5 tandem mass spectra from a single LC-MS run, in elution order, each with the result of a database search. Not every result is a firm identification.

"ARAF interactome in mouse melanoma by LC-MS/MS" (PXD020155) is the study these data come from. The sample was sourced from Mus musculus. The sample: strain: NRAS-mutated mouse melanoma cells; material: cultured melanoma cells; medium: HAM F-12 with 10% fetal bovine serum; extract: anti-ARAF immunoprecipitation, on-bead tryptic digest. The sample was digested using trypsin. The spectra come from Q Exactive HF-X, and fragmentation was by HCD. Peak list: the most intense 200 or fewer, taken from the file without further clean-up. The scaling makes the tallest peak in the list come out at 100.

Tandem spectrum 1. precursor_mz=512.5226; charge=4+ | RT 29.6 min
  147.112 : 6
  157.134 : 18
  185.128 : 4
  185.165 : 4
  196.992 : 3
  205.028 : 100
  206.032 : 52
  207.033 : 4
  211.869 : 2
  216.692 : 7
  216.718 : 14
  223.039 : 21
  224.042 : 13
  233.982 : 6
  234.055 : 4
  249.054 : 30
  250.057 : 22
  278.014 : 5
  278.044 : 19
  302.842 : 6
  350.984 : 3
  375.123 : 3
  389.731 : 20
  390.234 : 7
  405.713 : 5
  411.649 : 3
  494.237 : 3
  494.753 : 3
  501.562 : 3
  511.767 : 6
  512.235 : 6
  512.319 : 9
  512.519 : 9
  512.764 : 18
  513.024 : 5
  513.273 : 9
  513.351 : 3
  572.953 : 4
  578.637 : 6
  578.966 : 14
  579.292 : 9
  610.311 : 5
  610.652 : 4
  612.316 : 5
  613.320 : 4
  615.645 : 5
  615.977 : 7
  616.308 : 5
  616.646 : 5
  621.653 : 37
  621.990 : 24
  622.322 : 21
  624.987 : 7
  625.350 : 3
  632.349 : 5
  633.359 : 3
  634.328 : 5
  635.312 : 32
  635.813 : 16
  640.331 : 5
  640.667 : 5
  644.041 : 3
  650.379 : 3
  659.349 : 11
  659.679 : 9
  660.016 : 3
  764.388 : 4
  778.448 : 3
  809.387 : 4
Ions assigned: none made
Best match: unknown

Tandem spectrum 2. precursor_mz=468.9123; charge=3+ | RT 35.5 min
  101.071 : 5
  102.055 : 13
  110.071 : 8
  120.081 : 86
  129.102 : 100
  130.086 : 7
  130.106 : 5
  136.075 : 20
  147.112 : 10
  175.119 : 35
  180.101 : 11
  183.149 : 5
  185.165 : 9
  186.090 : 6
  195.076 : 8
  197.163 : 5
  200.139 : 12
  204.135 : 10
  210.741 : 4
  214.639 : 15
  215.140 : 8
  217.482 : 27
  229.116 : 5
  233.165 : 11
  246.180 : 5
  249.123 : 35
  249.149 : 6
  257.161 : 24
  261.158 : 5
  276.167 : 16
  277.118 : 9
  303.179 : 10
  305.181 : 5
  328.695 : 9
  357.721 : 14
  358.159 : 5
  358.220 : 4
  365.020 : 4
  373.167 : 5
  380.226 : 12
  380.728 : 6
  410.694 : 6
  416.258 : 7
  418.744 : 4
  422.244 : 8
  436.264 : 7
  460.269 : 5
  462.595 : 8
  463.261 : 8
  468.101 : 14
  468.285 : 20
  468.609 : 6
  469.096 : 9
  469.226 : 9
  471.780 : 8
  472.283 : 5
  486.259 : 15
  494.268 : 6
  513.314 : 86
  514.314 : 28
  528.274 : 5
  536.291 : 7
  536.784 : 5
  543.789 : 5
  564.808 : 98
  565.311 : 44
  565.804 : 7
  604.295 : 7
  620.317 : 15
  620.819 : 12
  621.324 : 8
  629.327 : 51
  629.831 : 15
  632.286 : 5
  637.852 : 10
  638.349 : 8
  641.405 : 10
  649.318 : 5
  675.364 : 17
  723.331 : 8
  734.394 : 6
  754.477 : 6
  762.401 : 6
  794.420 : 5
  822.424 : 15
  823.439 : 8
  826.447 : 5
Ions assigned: y(1) at 175.119 | y(6)^2 at 357.721 | y(7)^2 at 422.244 | y(8)^2 at 471.780 | y(9)^2 at 536.291 | y(10)^2 at 564.808 | y(11)^2 at 629.327 | b(2) at 277.118 | y(2)-NH3 at 257.161 | y(7)-NH3 at 826.447 | y(8)-NH3^2 at 463.261 | y(11)-H2O^2 at 620.317 | a(2) at 249.123 | EVE internal at 358.159 | imm(E) at 102.055 | imm(F) at 120.081 | y(6)^2+i at 358.220 | y(8)^2+i at 472.283 | y(10)^2+i at 565.311 | y(11)-H2O^2+i at 620.819 | y(11)-H2O^2+2i at 621.324 | y(11)^2+i at 629.831
Best match: FEGEVENRGLVR
Assignment confidence: firm, 98%
Close rivals: none
Probable second peptide in the scan: KEDLYLKPIQR (3+, m/z 468.27): y(2) at 303.179 | y(3) at 416.258 | y(4) at 513.314 | y(5) at 641.405 | b(5) at 649.318 | b(6) at 762.401

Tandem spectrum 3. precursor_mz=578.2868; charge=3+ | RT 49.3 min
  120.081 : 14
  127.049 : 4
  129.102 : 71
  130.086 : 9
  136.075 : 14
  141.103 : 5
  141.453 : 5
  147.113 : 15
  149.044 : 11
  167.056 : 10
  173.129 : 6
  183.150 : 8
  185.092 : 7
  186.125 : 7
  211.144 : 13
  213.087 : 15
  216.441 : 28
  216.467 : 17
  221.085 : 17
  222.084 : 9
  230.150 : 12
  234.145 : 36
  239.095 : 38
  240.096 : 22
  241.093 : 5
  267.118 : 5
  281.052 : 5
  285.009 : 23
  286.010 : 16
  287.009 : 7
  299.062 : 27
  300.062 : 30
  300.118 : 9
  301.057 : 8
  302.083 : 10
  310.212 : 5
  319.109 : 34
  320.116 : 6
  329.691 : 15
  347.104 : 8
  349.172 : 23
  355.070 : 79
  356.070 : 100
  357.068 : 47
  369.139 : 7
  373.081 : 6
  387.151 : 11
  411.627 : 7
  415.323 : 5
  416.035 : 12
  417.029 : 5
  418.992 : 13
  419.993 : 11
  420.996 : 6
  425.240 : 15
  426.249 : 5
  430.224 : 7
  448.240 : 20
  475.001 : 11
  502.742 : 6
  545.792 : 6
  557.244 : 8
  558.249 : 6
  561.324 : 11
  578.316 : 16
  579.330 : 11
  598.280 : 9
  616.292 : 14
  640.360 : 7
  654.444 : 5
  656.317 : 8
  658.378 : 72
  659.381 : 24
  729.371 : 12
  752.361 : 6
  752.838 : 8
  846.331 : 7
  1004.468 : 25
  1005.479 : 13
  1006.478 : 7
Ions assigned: none made
Best match: unidentified

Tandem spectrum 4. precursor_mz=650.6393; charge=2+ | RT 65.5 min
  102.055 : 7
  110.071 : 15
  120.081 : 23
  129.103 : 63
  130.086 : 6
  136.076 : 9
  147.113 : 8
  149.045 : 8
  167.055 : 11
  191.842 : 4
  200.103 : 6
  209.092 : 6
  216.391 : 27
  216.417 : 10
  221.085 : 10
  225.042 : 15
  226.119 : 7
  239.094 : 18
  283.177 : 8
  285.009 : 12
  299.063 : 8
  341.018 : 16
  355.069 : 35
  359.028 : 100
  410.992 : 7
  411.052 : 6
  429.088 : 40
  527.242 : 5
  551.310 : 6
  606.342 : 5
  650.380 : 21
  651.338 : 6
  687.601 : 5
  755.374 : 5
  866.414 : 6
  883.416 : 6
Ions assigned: none made
Best match: unknown

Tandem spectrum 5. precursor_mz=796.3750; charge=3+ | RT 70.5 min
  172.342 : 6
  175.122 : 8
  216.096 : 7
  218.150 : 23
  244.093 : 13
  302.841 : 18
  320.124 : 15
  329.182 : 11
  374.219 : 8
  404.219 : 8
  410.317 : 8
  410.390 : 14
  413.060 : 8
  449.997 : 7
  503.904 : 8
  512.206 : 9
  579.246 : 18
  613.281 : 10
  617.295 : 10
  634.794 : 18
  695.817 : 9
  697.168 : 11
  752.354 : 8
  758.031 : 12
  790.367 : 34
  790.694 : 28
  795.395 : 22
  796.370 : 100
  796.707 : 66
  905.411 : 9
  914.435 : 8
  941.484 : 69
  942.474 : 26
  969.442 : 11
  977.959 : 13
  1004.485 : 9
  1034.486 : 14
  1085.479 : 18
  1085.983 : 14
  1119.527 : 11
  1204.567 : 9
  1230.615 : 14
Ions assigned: none made
Best match: no reliable match